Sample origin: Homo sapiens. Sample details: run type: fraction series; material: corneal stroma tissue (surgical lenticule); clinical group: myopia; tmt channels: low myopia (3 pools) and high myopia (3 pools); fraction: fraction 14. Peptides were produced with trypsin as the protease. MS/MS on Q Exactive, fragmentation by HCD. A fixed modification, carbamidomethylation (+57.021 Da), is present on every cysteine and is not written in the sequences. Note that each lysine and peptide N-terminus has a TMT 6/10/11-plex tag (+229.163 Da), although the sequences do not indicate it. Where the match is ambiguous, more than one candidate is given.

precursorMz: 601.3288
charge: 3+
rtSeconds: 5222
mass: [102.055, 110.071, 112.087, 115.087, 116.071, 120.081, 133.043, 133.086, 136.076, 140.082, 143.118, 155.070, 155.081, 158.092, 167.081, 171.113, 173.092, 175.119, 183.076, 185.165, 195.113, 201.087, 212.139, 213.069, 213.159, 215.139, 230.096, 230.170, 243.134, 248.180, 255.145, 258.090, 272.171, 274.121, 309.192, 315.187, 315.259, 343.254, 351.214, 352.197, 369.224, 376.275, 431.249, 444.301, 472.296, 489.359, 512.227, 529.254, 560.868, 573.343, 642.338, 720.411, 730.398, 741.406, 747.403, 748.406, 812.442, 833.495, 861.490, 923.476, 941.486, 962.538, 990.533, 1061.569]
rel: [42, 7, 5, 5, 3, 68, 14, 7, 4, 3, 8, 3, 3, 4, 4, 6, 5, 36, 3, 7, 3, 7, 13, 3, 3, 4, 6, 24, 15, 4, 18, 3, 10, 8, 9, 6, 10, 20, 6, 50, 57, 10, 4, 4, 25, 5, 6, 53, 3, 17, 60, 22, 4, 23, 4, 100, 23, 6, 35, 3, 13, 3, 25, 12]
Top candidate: IEEFLEAVLCPPR (99%)
Formula: C79[13C]4H133N18[15N]O23S
Matched intensity: 90%
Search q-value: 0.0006
Source protein: Chloride intracellular channel protein 1 (CLIC1, O00299)
Protein's organism: Homo sapiens
Neutral mass: 1800.965 Da
Peak identities: {"b4": 748.41, "imm(F)": 120.08, "y5": 642.34, "y3": 369.22, "y4": 529.25, "y3-NH3": 352.20, "imm(E)": 102.06, "y1": 175.12, "b5": 861.49, "b2": 472.30, "b6": 990.53, "tag ion": 230.17, "y7": 812.44, "y6": 741.41, "a4": 720.41, "b1": 343.25, "y2-NH3": 255.15, "a3": 573.34, "LE internal": 243.13, "imm(C(cam))": 133.04, "y8": 941.49, "b7": 1061.57, "y2": 272.17, "a1": 315.26, "AV-CO internal": 143.12, "LC internal": 274.12, "EA internal": 201.09, "VL-CO internal": 185.17, "y3-H2O": 351.21, "AV internal": 171.11, "a5": 833.50, "CP-CO internal": 230.10, "y4-NH3": 512.23, "EA-CO internal": 173.09, "imm(R-NH3)": 112.09, "a2": 444.30, "y1-NH3": 158.09, "LE-CO internal": 215.14, "b4-H2O": 730.40, "PP internal": 195.11, "y8-H2O": 923.48, "EA-H2O internal": 183.08, "CP internal": 258.09, "a6": 962.54, "VL internal": 213.16}